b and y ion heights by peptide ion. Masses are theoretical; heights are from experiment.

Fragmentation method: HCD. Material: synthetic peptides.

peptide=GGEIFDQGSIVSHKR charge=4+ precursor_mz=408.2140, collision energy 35
115.0502(350) (b2)
175.1190(400) (y1)
220.6400(100) (y3++)
244.0928(860) (b3)
264.1561(200) (y4++)
276.1680(10) (y7+++)
303.2139(170) (y2)
313.6903(430) (y5++)
357.1768(160) (b4)
370.2323(200) (y6++)
413.7483(150) (y7++)
440.2728(230) (y3)
442.2591(370) (y8++)
504.2453(40) (b5)
506.2883(40) (y9++)
527.3049(1000) (y4)
563.8018(50) (y10++)
619.2722(20) (b6)
626.3733(680) (y5)
637.3360(20) (y11++)
739.4573(100) (y6)
826.4894(50) (y7)
883.5108(70) (y8)

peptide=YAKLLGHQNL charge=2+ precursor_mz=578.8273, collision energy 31
132.1019(200) (y1)
235.1077(430) (b2)
246.1448(160) (y2)
363.2027(300) (b3)
374.2034(190) (y3)
392.2292(160) (b7++)
456.2585(290) (b8++)
461.7771(550) (y8++)
476.2867(930) (b4)
497.2956(270) (y9++)
511.2623(390) (y4)
513.2800(500) (b9++)
568.2838(750) (y5)
589.3708(280) (b5)
681.3679(970) (y6)
783.4512(490) (b7)
794.4519(1000) (y7)
911.5098(260) (b8)
922.5469(630) (y8)
993.5840(160) (y9)

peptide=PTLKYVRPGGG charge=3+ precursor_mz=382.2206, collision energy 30
133.0608(140) (y2)
190.0822(30) (y3)
199.1077(220) (b2)
220.6470(30) (b4++)
287.1350(260) (y4)
302.1787(60) (b5++)
312.1918(60) (b3)
353.1876(20) (y7++)
417.2350(300) (y8++)
429.7634(60) (b7++)
440.2867(60) (b4)
443.2361(590) (y5)
473.7771(50) (y9++)
506.8005(30) (b9++)
524.3009(220) (y10++)
535.3113(20) (b10++)
542.3045(930) (y6)
603.3501(30) (b5)
705.3679(1000) (y7)
833.4628(410) (y8)
946.5469(20) (y9)

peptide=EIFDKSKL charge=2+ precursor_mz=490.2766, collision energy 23
132.1019(240) (y1)
243.1339(320) (b2)
260.1969(40) (y2)
347.2289(50) (y3)
369.2133(290) (y6++)
390.2024(20) (b3)
424.7292(150) (b7++)
425.7553(160) (y7++)
475.3239(120) (y4)
505.2293(30) (b4)
590.3508(230) (y5)
633.3243(30) (b5)
720.3563(40) (b6)
737.4192(1000) (y6)
848.4512(160) (b7)

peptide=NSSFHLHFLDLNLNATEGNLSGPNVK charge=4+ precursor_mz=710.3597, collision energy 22
147.1128(60) (y1)
357.7109(40) (y7++)
414.7323(40) (y8++)
443.2431(40) (y9++)
457.2769(80) (y4)
507.7644(60) (y10++)
514.2984(380) (y5)
542.2722(40) (b9++)
551.6108(120) (b14+++)
558.2882(80) (y11++)
575.2899(220) (b15+++)
599.7856(60) (b10++)
601.3304(1000) (y6)
608.9724(140) (b16+++)
656.3276(60) (b11++)
670.9938(60) (b18+++)
709.0081(100) (b19+++)
713.3491(280) (b12++)
714.4145(160) (y7)
746.7028(540) (b20+++)
769.8912(260) (b13++)
775.7134(80) (b21+++)
826.9126(320) (b14++)
828.4574(140) (y8)
862.4312(520) (b15++)
885.4789(400) (y9)
898.1086(20) (b25+++)
912.9550(200) (b16++)
977.4763(80) (b17++)
1005.9871(200) (b18++)
1014.5214(180) (y10)
1063.0085(480) (b19++)
1115.5691(80) (y11)

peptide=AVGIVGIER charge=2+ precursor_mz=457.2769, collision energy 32
171.1128(270) (b2)
175.1190(100) (y1)
228.1343(240) (b3)
287.1714(20) (y5++)
304.1616(20) (y2)
341.2183(60) (b4)
417.2456(30) (y3)
440.2867(10) (b5)
474.2671(360) (y4)
573.3355(620) (y5)
686.4196(60) (y6)
743.4410(1000) (y7)
842.5094(10) (y8)

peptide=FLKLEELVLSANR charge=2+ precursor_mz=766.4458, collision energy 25
175.1190(70) (y1)
261.1598(90) (b2)
289.1619(40) (y2)
360.1990(130) (y3)
389.2547(180) (b3)
447.2310(400) (y4)
502.3388(350) (b4)
560.3151(400) (y5)
631.3813(210) (b5)
636.3695(1000) (y11++)
659.3835(340) (y6)
692.9116(110) (y12++)
760.4240(120) (b6)
772.4676(300) (y7)
873.5081(130) (b7)
901.5101(330) (y8)
972.5764(230) (b8)
1030.5527(660) (y9)
1085.6605(180) (b9)
1143.6368(710) (y10)
1172.6925(40) (b10)
1271.7318(120) (y11)

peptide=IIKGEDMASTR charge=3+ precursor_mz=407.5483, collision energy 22
175.1190(50) (y1)
182.1030(30) (y3++)
217.6215(90) (y4++)
227.1754(100) (b2)
276.1666(90) (y2)
283.1418(50) (y5++)
328.6843(150) (b6++)
363.1987(950) (y3)
394.2046(80) (b7++)
429.7231(40) (b8++)
434.2358(1000) (y4)
497.7347(770) (y9++)
541.3344(40) (b5)
554.2768(830) (y10++)
565.2762(110) (y5)
656.3614(450) (b6)
680.3032(30) (y6)
787.4019(210) (b7)
858.4390(10) (b8)
866.3672(120) (y8)

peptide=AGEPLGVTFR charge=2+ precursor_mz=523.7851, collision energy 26
129.0659(80) (b2)
258.1085(90) (b3)
322.1874(10) (y2)
346.7081(10) (y6++)
355.1612(10) (b4)
395.2345(1000) (y7++)
423.2350(110) (y3)
459.7558(10) (y8++)
468.2453(30) (b5)
522.3035(30) (y4)
579.3250(210) (y5)
624.3351(10) (b7)
692.4090(60) (y6)
789.4617(300) (y7)

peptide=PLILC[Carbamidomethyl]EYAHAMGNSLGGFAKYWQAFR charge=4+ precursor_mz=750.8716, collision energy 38
175.1190(180) (y1)
211.1441(1000) (b2)
322.1874(60) (y2)
324.2282(270) (b3)
393.2245(120) (y3)
437.3122(50) (b4)
499.7640(50) (y7++)
521.2831(180) (y4)
535.2825(50) (y8++)
549.2761(60) (b9++)
584.7946(30) (b10++)
597.3429(10) (b5)
650.3149(10) (b11++)
665.8382(50) (y11++)
678.8256(10) (b12++)
681.0002(20) (y18+++)
707.3624(400) (y5)
722.3802(20) (y12++)
726.3855(30) (b6)
735.8470(20) (b13++)
765.8962(30) (y13++)
779.3630(20) (b14++)
851.4285(40) (y15++)
855.3915(10) (y22+++)
870.4257(510) (y6)
889.4488(20) (b7)
916.9487(50) (y16++)
952.4672(60) (y17++)
960.4859(30) (b8)
998.5207(210) (y7)
1020.9967(60) (y18++)
1056.5153(20) (y19++)
1069.5577(190) (y8)
1138.0469(10) (y20++)
1202.5682(10) (y21++)
1273.6477(70) (y10)
1282.5835(10) (y22++)
1330.6691(250) (y11)
1443.7532(40) (y12)
1530.7852(30) (y13)
1701.8496(30) (y15)
1832.8901(20) (y16)
1903.9272(10) (y17)